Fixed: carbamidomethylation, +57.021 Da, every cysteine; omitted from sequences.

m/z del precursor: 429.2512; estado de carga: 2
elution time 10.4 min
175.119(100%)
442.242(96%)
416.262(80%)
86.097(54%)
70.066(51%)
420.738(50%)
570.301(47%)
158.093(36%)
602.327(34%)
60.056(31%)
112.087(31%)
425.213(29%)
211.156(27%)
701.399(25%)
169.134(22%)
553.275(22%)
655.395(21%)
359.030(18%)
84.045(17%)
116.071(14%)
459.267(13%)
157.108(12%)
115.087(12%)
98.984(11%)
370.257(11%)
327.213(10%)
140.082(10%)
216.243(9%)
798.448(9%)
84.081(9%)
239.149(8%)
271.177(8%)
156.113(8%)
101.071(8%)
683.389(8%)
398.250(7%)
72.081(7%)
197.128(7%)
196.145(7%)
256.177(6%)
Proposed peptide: RVADQLR - 99%
Modified residues: none
Calculated mass: 856.4879 Da
Error: -0.1 ppm
Matched intensity: 71%
Species: Homo sapiens
Measured neutral mass: 856.488 Da
Order not fixed by the main ion series: none
Fragment assignments:
175.119: y1 +R
416.262: y3 +QL
602.327: y5 +AD
701.399: y6 +V
256.177: b2 +RV
327.213: b3 +A
442.242: b4 +D
570.301: b5 +Q
683.389: b6 +L
157.108: y1-H2O
158.093: y1-NH3
271.177: y2-NH3
398.250: y3-H2O
239.149: b2-NH3
425.213: b4-NH3
553.275: b5-NH3
420.738: prec-NH3²⁺
72.081: V immonium
84.045: Q-NH3 immonium
86.097: L/I immonium
101.071: Q immonium
112.087: R-NH3 immonium

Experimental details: Taxon: Homo sapiens. SPAG1 immunoprecipitates were run briefly into SDS-PAGE, reduced, alkylated and digested with trypsin in gel, then desalted on C18. They were analysed by nanoLC (C18, 120 min) on a Q Exactive HF with data-dependent top-15 HCD. The proteins were cleaved with trypsin. Tandem mass spectra were obtained on Q Exactive HF by means of HCD fragmentation.